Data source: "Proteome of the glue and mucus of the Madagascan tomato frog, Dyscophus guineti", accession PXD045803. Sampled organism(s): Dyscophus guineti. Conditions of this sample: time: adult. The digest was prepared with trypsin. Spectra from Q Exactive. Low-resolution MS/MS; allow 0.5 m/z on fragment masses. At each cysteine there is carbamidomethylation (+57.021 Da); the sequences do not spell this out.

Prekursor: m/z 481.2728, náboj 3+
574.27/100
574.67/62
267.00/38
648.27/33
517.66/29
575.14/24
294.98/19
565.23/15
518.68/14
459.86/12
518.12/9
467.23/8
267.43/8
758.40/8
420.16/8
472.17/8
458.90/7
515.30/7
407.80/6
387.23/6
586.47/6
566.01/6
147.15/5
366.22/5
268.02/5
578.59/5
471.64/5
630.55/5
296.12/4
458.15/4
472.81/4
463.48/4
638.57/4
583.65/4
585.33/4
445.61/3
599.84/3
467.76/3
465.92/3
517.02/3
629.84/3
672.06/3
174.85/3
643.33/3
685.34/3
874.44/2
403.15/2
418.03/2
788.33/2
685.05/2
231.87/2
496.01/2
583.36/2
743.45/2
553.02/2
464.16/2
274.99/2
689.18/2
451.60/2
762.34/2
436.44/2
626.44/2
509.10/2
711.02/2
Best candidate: FFITSDKTNLKK
How sure: 99%
Mods: none | Formula: C67H108N16O19 | Explained intensity: 46% | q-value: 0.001 | Protein: PRIT domain-containing protein (A0AAU7BBB6) | Neutral mass: 1440.797 Da | Order not shown by the fragments: S5-D6, T8-K12
Peak identities: 366.22 -> y(6)²⁺, 467.23 -> y(8)²⁺, 517.66 -> y(9)²⁺, 574.27 -> y(10)²⁺, 294.98 -> b(2), 420.16 -> b(7)²⁺, 585.33 -> y(5)-H2O, 565.23 -> y(10)-H2O²⁺, 267.00 -> a(2), 648.27 -> b(11)²⁺ or y(11)²⁺